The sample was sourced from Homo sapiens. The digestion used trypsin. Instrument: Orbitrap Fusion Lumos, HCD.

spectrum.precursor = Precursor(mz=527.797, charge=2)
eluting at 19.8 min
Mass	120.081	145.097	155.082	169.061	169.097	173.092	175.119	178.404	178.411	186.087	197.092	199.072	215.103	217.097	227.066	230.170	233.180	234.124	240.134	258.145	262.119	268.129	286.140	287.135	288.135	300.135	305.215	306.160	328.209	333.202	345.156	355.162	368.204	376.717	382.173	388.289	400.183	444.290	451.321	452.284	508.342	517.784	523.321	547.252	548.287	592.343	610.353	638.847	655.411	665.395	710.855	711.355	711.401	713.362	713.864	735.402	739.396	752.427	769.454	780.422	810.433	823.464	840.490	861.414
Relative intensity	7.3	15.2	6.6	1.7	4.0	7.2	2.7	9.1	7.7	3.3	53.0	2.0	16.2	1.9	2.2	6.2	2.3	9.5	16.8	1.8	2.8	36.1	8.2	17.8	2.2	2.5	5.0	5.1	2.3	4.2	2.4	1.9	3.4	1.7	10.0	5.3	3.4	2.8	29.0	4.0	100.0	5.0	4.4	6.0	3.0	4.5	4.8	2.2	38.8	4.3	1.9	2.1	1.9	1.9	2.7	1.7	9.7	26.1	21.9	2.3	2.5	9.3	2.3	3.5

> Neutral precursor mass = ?
From (m/z − 1.00728) × 2 we get 1053.579 Da.

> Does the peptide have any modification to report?
Yes, it carries acetylation on the N-terminus and a TMTpro tag on K7.

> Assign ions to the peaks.
451.321 (y1); 508.342 (y2); 655.411 (y3); 769.454 (y4); 840.490 (y5); 215.103 (b2); 286.140 (b3); 400.183 (b4); 547.252 (b5); 752.427 (y4-NH3); 376.717 (y4-NH3++); 823.464 (y5-NH3); 197.092 (b2-H2O); 268.129 (b3-H2O); 382.173 (b4-H2O); 258.145 (a3); 145.097 (TA-CO internal); 155.082 (TA-H2O internal); 173.092 (TA internal); 186.087 (AN internal); 234.124 (NF-CO internal); 262.119 (NF internal); 287.135 (TAN internal); 120.081 (imm. F); 305.215 (whole tag)

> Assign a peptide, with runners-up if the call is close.
  [Acetyl]-ATANFGK[TMTpro] (99%)